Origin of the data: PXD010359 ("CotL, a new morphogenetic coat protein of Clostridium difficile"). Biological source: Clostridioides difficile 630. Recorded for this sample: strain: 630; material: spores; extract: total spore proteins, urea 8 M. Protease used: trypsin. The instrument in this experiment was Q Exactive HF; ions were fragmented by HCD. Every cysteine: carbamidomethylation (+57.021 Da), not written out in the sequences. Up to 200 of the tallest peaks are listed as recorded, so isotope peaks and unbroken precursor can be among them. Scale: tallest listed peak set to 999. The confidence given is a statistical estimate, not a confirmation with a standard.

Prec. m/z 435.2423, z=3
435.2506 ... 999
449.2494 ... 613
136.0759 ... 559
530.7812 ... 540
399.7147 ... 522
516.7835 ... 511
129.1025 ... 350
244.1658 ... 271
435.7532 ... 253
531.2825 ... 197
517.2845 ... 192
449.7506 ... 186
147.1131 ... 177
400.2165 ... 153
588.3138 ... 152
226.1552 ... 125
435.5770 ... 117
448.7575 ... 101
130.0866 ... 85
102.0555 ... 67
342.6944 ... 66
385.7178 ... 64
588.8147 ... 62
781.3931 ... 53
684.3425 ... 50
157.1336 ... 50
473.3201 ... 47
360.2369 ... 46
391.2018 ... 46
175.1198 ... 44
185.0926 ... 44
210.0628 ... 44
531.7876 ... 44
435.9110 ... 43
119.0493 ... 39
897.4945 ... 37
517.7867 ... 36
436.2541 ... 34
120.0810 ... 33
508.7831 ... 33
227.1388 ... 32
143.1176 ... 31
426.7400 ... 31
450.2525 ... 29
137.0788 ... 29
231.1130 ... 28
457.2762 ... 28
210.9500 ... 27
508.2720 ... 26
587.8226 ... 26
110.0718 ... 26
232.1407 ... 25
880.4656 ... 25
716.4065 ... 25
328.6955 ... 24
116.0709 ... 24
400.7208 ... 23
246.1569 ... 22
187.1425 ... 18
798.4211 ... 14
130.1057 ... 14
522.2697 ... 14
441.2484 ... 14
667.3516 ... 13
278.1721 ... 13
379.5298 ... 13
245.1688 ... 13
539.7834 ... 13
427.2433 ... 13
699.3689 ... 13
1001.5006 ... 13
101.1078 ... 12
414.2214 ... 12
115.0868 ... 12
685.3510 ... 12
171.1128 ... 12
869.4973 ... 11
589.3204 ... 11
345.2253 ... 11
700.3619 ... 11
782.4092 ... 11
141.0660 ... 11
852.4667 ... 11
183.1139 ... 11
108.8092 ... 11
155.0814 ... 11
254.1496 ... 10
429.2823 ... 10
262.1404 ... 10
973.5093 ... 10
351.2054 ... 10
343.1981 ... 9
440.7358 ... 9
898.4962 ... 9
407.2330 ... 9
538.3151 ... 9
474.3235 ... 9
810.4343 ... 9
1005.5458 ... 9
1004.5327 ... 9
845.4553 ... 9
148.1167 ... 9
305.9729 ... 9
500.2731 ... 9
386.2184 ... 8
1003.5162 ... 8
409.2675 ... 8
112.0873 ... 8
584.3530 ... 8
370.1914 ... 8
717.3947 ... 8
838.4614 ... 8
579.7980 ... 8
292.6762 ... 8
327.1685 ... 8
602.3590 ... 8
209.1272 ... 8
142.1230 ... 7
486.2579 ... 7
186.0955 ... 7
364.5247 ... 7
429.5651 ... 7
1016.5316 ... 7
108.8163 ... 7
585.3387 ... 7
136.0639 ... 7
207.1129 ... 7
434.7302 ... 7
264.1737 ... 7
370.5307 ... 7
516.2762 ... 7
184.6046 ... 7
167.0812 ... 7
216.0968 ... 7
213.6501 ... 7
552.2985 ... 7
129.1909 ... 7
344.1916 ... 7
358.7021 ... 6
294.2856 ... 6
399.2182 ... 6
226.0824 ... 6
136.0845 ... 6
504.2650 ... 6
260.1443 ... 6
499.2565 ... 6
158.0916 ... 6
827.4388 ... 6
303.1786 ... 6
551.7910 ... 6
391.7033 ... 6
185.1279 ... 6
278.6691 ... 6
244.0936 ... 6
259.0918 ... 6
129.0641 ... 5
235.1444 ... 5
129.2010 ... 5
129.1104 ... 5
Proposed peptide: RLREENVYPK
Chance of being right: 99%
Close rivals: none close
Theoretical neutral mass: 1302.7044 Da
Precursor mass error: +0.5 ppm
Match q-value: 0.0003
Species: Clostridioides difficile
Residues whose order the peaks leave open: R1-R3
Fragment matches: 449.2494 -> b7++, 136.0759 -> Y immonium, 530.7812 -> b8++, 399.7147 -> b6++, 129.1025 -> y1-H2O, 244.1658 -> y2, 531.2825 -> b8++ 13C, 449.7506 -> b7++ 13C, 147.1131 -> y1, 400.2165 -> b6++ 13C, 226.1552 -> y2-H2O, 130.0866 -> y1-NH3, 102.0555 -> E immonium, 342.6944 -> b5++, 781.3931 -> b6-NH3, 391.2018 -> b6-NH3++, 531.7876 -> b8++ 13C2, 897.4945 -> b7, 227.1388 -> y2-NH3, 450.2525 -> b7++ 13C2, 137.0788 -> Y immonium 13C, 880.4656 -> b7-NH3, 400.7208 -> b6++ 13C2, 798.4211 -> b6, 522.2697 -> b8-NH3++, 667.3516 -> b5-NH3, 278.1721 -> b4++, 245.1688 -> y2 13C, 101.1078 -> K immonium, 869.4973 -> a7, 343.1981 -> b5++ 13C, 440.7358 -> b7-NH3++, 898.4962 -> b7 13C, 407.2330 -> y3, 538.3151 -> b4-NH3, 148.1167 -> y1 13C, 409.2675 -> b3-NH3, 112.0873 -> R-NH3 immonium, 429.5651 -> precursor-NH3+++, 216.0968 -> int EN-CO, 213.6501 -> b3++, 226.0824 -> int EN-H2O, 391.7033 -> b6-NH3++ 13C, 244.0936 -> int EN, 259.0918 -> int EE